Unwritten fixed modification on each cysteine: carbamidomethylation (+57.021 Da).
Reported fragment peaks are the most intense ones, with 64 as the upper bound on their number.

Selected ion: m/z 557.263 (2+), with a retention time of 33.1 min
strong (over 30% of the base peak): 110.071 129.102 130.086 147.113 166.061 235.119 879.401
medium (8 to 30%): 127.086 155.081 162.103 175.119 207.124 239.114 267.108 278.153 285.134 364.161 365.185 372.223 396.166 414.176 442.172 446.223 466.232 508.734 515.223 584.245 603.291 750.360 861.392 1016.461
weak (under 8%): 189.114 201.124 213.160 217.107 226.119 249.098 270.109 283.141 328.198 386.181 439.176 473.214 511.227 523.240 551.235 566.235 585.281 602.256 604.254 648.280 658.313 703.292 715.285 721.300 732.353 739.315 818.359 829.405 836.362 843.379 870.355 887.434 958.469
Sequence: PHEFHTSMK
Chance of being right: 99%
Formula: C49H72N14O14S; Share of listed intensity explained: 72%; Bond coverage: 8 of 8; Protein match: Synemin (SYNM, O15061); Location: 930-938; Neutral mass: 1112.511 Da
Ion assignments: imm H = 110.071; y1-H2O = 129.102; y1-NH3 = 130.086; y1 = 147.113; a2 = 207.124; b2-H2O = 217.107; b2 = 235.119; int. HT = 239.114; int. HE-H2O = 249.098; int. HE = 267.108; y2 = 278.153; int. FH = 285.134; b3 = 364.161; y3 = 365.185; int. FHT = 386.181; int. HEF-H2O = 396.166; int. HEF = 414.176; y4 = 466.232; int. FHTS = 473.214; y8^2 = 508.734; b4 = 511.227; int. EFHT = 515.223; int. HEFH = 551.235; y5-H2O = 585.281; y5 = 603.291; y6-H2O = 732.353; y6 = 750.360; b7-H2O = 818.359; b7 = 836.362; y7-H2O = 861.392; y7 = 879.401; y8 = 1016.461

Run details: The sample was prepared from Homo sapiens. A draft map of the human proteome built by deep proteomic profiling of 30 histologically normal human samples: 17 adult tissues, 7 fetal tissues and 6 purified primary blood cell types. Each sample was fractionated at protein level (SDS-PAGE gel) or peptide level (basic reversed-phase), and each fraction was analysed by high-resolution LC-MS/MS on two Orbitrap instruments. The sample: clinical group: histologically normal; time: adult; material: rectum; extract: basic reversed-phase peptide fractionation; method: basic reversed-phase fractionation, LTQ Orbitrap Elite; fraction: 10. The method of fragmentation was HCD.